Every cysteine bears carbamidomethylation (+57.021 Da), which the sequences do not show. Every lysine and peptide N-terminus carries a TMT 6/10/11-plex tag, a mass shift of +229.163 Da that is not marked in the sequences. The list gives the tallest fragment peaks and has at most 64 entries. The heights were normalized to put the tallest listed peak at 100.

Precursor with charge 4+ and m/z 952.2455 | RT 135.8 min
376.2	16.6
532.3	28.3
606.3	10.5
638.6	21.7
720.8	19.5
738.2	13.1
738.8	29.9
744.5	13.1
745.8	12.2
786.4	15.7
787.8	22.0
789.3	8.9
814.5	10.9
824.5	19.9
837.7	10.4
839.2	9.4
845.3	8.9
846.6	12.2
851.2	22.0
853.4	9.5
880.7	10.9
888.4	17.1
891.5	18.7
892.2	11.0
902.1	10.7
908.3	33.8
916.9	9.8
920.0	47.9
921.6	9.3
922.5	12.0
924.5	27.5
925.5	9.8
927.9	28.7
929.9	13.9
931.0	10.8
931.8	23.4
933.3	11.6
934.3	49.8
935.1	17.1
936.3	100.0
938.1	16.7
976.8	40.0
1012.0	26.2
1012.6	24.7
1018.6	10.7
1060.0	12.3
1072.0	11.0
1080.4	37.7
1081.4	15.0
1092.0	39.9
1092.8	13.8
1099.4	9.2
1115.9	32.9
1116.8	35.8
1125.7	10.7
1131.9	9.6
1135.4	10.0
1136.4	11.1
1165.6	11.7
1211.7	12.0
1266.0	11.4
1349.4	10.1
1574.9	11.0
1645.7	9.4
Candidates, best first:
* VEQAEFSDLNLVAHANGGFSVDMEVLRN(deam)GVK via the M+1 peak (prob. 0.85)
Monoisotopic mass: 3803.9558 Da
Backbone bonds with an ion: 10 of 30
Source protein: Synapsin-1 (Syn1, O88935)
Protein positions: 143-173
Protein's organism: Mus musculus
Assigned peaks:
y15++: 920.0
y16++: 976.8
b28+++: 1092.0
y18++: 1080.4
b15++: 927.9
y3: 532.3
y17++: 1012.0
y9++: 638.6
y1: 376.2
b5: 786.4
y20++: 1165.6
b22++: 1266.0
b14++: 892.2
b12 or y27++: 1574.9
b8: 1135.4
b13: 1645.7

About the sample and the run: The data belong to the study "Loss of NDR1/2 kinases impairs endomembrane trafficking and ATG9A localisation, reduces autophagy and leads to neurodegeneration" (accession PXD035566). Organism of origin: Mus musculus. Recorded for this sample: strain: C57BL/6J background; material: hippocampus; time: postnatal day 20; extract: total proteome (phospho-enrichment flow-through), high-pH reversed-phase fraction; tmt mix: 5 control and 5 Ndr1/2 double knockout hippocampi; fraction: high-pH fraction 4. The sample was digested using trypsin. Fragment spectra were generated by CID and measured on Orbitrap Eclipse. MS2 resolution: low (0.5 m/z tolerance).